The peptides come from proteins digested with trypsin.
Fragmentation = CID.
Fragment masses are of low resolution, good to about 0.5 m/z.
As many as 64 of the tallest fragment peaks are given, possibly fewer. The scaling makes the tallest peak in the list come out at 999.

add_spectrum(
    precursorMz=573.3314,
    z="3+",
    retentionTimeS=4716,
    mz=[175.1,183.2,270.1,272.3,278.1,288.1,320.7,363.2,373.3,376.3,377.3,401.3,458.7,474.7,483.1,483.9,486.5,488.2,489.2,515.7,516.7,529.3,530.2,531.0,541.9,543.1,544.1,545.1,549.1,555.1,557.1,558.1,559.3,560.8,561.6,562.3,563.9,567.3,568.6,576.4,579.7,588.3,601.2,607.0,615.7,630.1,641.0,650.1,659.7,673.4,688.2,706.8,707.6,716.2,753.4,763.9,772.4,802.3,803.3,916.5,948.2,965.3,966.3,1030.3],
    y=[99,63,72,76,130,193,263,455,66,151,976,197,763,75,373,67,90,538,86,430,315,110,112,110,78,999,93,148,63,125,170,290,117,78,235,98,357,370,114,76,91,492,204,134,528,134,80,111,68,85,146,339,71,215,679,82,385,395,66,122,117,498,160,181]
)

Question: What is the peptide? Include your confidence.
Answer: (+229.16)-QGQPIYNISSLLR
Confidence: high, 99%
Competing matches: n/a

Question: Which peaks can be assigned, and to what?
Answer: [(175.1, "y1+"), (270.1, "y2-H2O+"), (288.1, "y2+"), (401.3, "y3+"), (458.7, "b6++"), (483.1, "y8++"), (488.2, "y4+"), (489.2, "y4+ M+1"), (515.7, "b7++"), (543.1, "b3+"), (544.1, "b3+ M+1"), (558.1, "y5-NH3+"), (559.3, "y5-NH3+ M+1"), (567.3, "precursor-H2O+++"), (588.3, "y10++"), (607.0, "b9-H2O++"), (615.7, "b9++"), (688.2, "y6+"), (706.8, "b11-H2O++"), (716.2, "b11++"), (753.4, "b5+"), (772.4, "b12++"), (802.3, "y7+"), (803.3, "y7+ M+1"), (916.5, "b6+"), (965.3, "y8+"), (966.3, "y8+ M+1"), (1030.3, "b7+")]

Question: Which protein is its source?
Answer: Syntaphilin (Snph, Q80U23), residues 452 to 464.

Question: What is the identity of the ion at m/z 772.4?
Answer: At m/z 772.4: b12++, corresponding to the first 12 residues (QGQPIYNISSLL), charge 2+.

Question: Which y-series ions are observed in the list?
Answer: y1, y2, y3, y4, y6, y7, y8 and y10.